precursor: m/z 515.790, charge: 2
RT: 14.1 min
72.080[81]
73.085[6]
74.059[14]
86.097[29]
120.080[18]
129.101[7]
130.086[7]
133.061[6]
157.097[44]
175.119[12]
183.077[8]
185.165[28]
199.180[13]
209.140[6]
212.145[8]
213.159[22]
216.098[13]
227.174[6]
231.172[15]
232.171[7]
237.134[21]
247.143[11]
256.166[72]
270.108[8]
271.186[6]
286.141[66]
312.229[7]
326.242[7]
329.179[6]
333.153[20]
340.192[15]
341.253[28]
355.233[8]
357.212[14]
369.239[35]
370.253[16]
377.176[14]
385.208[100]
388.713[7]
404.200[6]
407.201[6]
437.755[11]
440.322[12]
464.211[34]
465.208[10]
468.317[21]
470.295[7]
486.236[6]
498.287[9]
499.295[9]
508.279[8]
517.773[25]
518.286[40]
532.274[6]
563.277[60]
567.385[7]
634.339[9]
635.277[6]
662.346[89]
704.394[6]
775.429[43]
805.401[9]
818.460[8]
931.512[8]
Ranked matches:
1. VGVIVVSSDR | highly likely
Modified residues: none | Elemental formula: C44H79N13O15 | Theoretical neutral mass: 1029.5819 Da | Matched intensity: 48% | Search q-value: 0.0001 | Protein: ATP synthase gamma chain (atpG, G4SWW8) | Neutral mass: 1029.565 Da
Annotation: {"y6": 662.346, "imm. V": 72.080, "b3": 256.166, "y5": 563.277, "b2": 157.097, "y7": 775.429, "y4": 464.211, "imm. L/I": 86.097, "internal VI-CO": 185.165, "internal VI": 213.159, "b5": 468.317, "y3": 377.176, "a5": 440.322, "y1": 175.119, "y8++": 437.755, "y9": 931.512, "a2": 129.101, "internal VIV": 312.229, "b6": 567.385, "imm. V isotope": 73.085}

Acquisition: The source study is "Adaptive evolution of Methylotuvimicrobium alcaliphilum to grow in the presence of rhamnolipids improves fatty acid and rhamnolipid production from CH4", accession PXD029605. Sample species: Methylotuvimicrobium alcaliphilum 20Z. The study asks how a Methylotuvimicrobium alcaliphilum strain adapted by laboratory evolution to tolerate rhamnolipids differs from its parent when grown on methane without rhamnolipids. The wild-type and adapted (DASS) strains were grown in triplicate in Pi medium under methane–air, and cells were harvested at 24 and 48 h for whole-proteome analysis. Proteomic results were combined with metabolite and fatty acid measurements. Sample details: material: cells; medium: Pi medium with methane. Proteolysis was carried out with trypsin. Data were collected on 6550 iFunnel Q-TOF LC/MS.